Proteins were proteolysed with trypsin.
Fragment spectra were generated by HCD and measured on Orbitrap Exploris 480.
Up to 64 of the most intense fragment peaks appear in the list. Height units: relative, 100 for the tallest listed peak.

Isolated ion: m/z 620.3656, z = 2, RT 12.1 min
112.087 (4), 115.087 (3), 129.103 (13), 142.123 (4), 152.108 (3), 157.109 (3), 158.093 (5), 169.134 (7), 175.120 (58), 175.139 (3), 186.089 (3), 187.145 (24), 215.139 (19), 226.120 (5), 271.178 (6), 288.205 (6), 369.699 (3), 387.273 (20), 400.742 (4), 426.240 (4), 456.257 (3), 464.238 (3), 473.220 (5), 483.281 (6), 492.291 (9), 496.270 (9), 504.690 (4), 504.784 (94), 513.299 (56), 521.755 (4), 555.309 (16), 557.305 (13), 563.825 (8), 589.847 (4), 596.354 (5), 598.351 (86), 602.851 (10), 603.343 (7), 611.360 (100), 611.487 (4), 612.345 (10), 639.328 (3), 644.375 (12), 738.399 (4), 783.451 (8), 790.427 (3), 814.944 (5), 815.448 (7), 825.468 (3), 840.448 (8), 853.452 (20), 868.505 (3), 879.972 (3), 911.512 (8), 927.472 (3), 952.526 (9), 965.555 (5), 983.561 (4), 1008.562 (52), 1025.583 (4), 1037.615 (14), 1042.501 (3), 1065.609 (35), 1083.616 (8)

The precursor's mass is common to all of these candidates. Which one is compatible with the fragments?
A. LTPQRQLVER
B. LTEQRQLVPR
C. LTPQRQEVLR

LTPQRQEVLR, candidate C. b and y ions matched to peaks: 9 for A, 6 for B and 13 for C.

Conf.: very high
Marked peaks: 175.120 y1 +R, 288.205 y2 +L, 387.273 y3 +V, 644.375 y5 +QE, 400.742 y6^2 +R, 1025.583 y8 +PQ, 513.299 y8^2, 563.825 y9^2 +T, 215.139 b2 +LT, 596.354 b5 +PQR, 853.452 b7 +QE, 952.526 b8 +V, 1065.609 b9 +L, 157.109 y1-H2O, 158.093 y1-NH3, 271.178 y2-NH3, 783.451 y6-NH3, 911.512 y7-NH3, 456.257 y7-NH3^2, 1008.562 y8-NH3, 504.784 y8-NH3^2, 555.309 y9-NH3^2, 187.145 a2, 1037.615 a9, 611.360 parent-H2O^2, 226.120 internal-PQ, 639.328 internal-PQRQE, 112.087 imm R-NH3